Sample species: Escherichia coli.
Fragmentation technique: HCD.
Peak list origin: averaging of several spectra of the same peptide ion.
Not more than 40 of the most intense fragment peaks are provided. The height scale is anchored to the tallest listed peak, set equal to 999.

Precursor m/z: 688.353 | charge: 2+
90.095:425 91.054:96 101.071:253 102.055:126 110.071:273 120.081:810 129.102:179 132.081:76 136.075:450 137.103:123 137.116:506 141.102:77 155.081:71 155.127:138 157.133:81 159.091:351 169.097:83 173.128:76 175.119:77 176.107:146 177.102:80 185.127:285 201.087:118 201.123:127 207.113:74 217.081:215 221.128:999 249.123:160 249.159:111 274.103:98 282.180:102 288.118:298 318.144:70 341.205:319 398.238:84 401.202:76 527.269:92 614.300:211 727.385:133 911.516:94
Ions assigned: y1 +K(+8) (155.127), y2 +W (341.205), y4 +GE (527.269), y5 +S (614.300), y6 +I (727.385), b2 +TF (249.123), y1-H2O (137.116), b3-H2O (318.144), a2 (221.128), internal AI-CO (157.133), internal IS-CO (173.128), internal AI (185.127), internal EA (201.087), internal IS (201.123), internal SE (217.081), internal SGE (274.103), internal SEA (288.118), internal SEAI (401.202), Imm-E (102.055), Imm-F (120.081), Imm-W (159.091)
Rank 1: TFSEAIISGEWK(+8)
How sure: 99%
Alternative assignments: n/a
Share of listed intensity explained: 65%
Protein's organism: Escherichia coli